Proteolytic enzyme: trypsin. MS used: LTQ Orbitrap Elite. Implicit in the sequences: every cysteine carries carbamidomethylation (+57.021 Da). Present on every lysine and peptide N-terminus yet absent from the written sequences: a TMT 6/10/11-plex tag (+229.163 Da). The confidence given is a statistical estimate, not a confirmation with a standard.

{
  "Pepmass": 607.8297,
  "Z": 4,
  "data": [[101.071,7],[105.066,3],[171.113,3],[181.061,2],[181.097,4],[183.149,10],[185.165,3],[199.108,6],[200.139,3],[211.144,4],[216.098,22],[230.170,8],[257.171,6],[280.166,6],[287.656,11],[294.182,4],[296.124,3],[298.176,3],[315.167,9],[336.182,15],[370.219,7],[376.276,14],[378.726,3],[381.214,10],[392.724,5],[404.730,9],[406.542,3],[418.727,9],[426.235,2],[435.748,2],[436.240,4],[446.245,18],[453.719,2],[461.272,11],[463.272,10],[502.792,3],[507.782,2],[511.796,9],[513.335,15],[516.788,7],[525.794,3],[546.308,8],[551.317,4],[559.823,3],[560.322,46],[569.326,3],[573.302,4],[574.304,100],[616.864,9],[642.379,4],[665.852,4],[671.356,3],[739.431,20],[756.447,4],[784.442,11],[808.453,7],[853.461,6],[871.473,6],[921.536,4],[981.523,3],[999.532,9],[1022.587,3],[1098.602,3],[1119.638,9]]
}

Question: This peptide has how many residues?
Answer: Peptide length = 17 residues.

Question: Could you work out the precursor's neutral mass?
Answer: The neutral mass is 2427.290 Da, from (m/z − 1.00728) × 4.

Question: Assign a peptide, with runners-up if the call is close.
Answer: SEQPLSQVLPTLS[Phospho]PEHK
ID confidence: very high, 99%

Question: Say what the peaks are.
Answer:
* 101.071 = imm. Q
* 171.113 = internal-PT-CO
* 181.097 = internal-PT-H2O
* 183.149 = internal-PL-CO
* 199.108 = internal-PT
* 211.144 = internal-PL
* 216.098 = internal-SQ
* 230.170 = whole tag
* 257.171 = y(2)^2+
* 280.166 = internal-PLS-H2O
* 298.176 = internal-PLS
* 315.167 = internal-SQV
* 370.219 = y(4)^2+
* 376.276 = y(1)
* 404.730 = y(5)-H3PO4^2+
* 406.542 = y(8)^3+
* 426.235 = internal-QPLS
* 446.245 = b(2)
* 453.719 = y(5)^2+
* 461.272 = y(6)-H3PO4^2+
* 511.796 = y(7)-H3PO4^2+
* 513.335 = y(2)
* 546.308 = a(3)
* 560.322 = y(8)-H3PO4^2+
* 574.304 = b(3)
* 616.864 = y(9)-H3PO4^2+
* 642.379 = y(3)
* 665.852 = y(9)^2+
* 671.356 = b(4)
* 739.431 = y(4)
* 756.447 = a(5)
* 784.442 = b(5)
* 808.453 = y(5)-H3PO4
* 853.461 = b(6)-H2O
* 871.473 = b(6)
* 921.536 = y(6)-H3PO4
* 981.523 = b(7)-H2O
* 999.532 = b(7)
* 1022.587 = y(7)-H3PO4
* 1098.602 = b(8)
* 1119.638 = y(8)-H3PO4